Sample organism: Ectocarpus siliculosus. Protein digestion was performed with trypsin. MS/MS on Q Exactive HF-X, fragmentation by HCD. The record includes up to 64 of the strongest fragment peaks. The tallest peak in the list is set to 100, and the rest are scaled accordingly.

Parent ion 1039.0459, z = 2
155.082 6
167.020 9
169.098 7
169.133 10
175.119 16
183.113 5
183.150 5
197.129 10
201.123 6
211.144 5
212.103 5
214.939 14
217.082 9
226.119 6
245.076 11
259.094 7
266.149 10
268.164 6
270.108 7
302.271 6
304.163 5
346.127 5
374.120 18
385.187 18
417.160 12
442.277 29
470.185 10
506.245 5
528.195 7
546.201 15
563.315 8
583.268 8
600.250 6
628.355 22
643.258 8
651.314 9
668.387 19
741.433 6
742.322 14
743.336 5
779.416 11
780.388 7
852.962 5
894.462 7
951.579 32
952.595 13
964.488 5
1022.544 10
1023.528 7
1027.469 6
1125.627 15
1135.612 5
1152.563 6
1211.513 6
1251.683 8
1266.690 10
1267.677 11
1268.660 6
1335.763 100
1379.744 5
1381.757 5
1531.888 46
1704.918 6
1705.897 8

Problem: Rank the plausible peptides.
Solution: ATDEEPVPLC[Propionamide]PLLWPVAR
ID confidence: 90%

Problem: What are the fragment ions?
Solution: b2-H2O+ = 155.082 | internal PV-CO = 169.133 | y1+ = 175.119 | internal PL-CO = 183.150 | internal PV = 197.129 | internal PL = 211.144 | internal TD = 217.082 | internal DE = 245.076 | internal EE = 259.094 | internal PVA = 268.164 | b3-H2O+ = 270.108 | internal TDE = 346.127 | internal DEE = 374.120 | b4+ = 417.160 | y4+ = 442.277 | b5-H2O+ = 528.195 | b5+ = 546.201 | y9++ = 563.315 | y5+ = 628.355 | b6+ = 643.258 | y11++ = 668.387 | y6+ = 741.433 | b7+ = 742.322 | y8+ = 951.579 | y9+ = 1125.627 | y11+ = 1335.763 | y13+ = 1531.888